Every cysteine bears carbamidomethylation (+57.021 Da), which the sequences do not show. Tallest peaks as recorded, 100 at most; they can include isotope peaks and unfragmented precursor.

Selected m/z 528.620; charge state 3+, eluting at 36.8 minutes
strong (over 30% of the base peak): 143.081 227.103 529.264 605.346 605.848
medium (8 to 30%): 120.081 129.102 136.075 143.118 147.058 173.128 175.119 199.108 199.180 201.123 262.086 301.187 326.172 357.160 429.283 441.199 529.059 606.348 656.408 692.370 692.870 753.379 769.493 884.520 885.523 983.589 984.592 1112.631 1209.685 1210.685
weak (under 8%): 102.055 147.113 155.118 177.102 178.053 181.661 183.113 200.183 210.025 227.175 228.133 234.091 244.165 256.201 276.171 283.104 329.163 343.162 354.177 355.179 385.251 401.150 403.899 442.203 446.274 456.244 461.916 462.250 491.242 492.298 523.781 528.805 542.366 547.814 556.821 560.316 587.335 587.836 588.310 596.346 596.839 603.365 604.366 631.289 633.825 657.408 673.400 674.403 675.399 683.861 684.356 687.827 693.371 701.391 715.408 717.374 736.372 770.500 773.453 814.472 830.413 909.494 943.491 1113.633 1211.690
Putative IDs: no reliable match
Observed mass: 1582.838 Da

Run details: organism=Mus musculus. Proteolysis was carried out with trypsin. Measured on Orbitrap Eclipse (HCD).